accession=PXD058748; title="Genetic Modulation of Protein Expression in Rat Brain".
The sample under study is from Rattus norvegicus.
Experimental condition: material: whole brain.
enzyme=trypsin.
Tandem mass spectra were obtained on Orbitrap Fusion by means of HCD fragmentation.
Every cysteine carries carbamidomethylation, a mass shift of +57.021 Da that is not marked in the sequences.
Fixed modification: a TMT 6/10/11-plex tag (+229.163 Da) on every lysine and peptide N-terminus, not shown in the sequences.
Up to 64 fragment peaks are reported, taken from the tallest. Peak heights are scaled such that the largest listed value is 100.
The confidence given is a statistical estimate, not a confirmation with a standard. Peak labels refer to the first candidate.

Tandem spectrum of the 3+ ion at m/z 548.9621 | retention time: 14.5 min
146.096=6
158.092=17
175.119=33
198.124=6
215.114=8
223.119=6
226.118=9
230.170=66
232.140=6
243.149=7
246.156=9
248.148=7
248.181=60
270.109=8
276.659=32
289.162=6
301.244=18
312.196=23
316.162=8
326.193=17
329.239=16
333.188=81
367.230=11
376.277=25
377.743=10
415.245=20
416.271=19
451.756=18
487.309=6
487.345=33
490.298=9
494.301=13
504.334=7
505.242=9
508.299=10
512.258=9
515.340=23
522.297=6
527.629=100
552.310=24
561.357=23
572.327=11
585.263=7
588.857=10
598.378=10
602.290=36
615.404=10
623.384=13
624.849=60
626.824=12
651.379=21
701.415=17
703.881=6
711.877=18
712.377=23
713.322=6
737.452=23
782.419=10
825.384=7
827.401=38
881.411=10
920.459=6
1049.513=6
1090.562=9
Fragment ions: 175.12 is y1, 232.14 is y2, 333.19 is y3, 505.24 is y5, 602.29 is y6, 827.40 is y8, 329.24 is b1, 416.27 is b2, 515.34 is b3, 522.30 is b7^2+, 158.09 is y1-NH3, 215.11 is y2-NH3, 316.16 is y3-NH3, 585.26 is y6-NH3, 713.32 is y7-NH3, 598.38 is b4-CH4SO, 301.24 is a1, 487.35 is a3, 527.63 is prec-CH4SO^3+, 270.11 is internal PGD, 230.17 is intact tag
Best hit: VSVM[Oxidation]RPQPGDTGR - secure
Modified residues: oxidation on M4; Formula: C65[13C]4H118N21[15N]O22S; Monoisotopic mass: 1643.8616 Da; Precursor mass error: +1.7 ppm